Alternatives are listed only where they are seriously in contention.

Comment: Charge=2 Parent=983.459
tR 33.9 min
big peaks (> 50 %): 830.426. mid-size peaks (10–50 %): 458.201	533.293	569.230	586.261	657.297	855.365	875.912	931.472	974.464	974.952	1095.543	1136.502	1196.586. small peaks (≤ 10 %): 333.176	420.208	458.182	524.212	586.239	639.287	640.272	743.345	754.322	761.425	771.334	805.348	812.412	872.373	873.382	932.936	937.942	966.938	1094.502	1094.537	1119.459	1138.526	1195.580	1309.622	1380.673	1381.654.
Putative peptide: NTNQQANTYTPAELSDAK (prob. 0.99)
PTMs: none; Formula: C81H128N24O33; Theoretical neutral mass: 1964.9076 Da; Backbone bonds with an ion: 11 of 17; Measured neutral mass: 1964.903 Da; Order not shown by the fragments: N1-T2, N3-Q4, P11-E13, D16-K18
Annotation: y8 at 830.43 | y9 at 931.47 | b6 at 657.30 | prec-NH3 2+ at 974.95 | prec-H2O 2+ at 974.46 | b5 at 586.26 | b4 at 458.20 | b5-NH3 at 569.23 | b10 at 1136.50 | b8-NH3 at 855.37 | y16 2+ at 875.91 | y5 at 533.29 | y11 13C at 1196.59 | y11 at 1195.58 | b7 at 771.33 | b7-NH3 at 754.32 | b6-NH3 at 640.27 | y10 at 1094.54 | y12 at 1309.62 | y4 at 420.21 | b6-H2O at 639.29 | a7 at 743.35 | y3 at 333.18 | b8 13C at 873.38 | y13 at 1380.67 | b8 at 872.37 | b10-NH3 at 1119.46 | y8-H2O at 812.41

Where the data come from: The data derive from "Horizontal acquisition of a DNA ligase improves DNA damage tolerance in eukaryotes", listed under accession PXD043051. In terms of species, the sample is from Adineta vaga. The sample: material: whole animal soluble protein extract. Proteins were proteolysed with trypsin. Data acquired on timsTOF Pro.